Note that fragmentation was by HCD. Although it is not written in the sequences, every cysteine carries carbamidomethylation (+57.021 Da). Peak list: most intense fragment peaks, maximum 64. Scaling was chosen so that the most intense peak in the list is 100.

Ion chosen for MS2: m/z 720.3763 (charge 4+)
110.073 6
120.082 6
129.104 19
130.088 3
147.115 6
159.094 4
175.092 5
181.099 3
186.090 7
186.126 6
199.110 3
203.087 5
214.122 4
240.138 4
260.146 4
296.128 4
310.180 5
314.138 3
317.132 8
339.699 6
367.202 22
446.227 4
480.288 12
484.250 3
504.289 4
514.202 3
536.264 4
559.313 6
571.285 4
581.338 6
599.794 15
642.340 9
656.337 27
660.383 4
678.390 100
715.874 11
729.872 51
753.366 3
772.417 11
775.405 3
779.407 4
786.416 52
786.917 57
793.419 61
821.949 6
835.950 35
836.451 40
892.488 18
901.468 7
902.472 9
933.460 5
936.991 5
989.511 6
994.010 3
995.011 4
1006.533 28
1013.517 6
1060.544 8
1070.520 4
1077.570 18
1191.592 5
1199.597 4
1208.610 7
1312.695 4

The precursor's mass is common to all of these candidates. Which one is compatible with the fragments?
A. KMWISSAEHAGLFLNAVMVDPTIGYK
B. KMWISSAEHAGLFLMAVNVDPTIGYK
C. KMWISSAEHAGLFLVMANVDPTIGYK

C

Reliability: very strong, 99%
Fragment assignments:
- imm H, 110.07
- imm F, 120.08
- y(1)-H2O, 129.10
- y(1)-NH3, 130.09
- y(1), 147.12
- imm W, 159.09
- internal MA-CO, 175.09
- internal PT-H2O, 181.10
- internal AN, 186.09
- internal NV-CO, 186.13
- internal PT, 199.11
- internal MA, 203.09
- internal NV, 214.12
- b(2), 260.15
- internal DPT-H2O, 296.13
- y(2), 310.18
- internal DPT, 314.14
- internal MAN, 317.13
- y(6)^2, 339.70
- y(3), 367.20
- b(3), 446.23
- y(4), 480.29
- b(4), 559.31
- b(10)^2, 571.29
- y(5), 581.34
- b(11)^2, 599.79
- b(12)^2, 656.34
- y(6)-H2O, 660.38
- y(6), 678.39
- parent-H2O^4, 715.87
- b(13)^2, 729.87
- y(7)-H2O, 775.41
- b(14)^2, 786.42
- b(14)^2+i, 786.92
- y(7), 793.42
- b(15)^2, 835.95
- b(15)^2+i, 836.45
- y(8), 892.49
- b(16)^2, 901.47
- b(8), 933.46
- b(17)^2, 936.99
- y(9)-NH3, 989.51
- b(18)^2, 994.01
- y(9), 1006.53
- y(10)-NH3, 1060.54
- b(9), 1070.52
- y(10), 1077.57
- y(11)-NH3, 1191.59
- y(11), 1208.61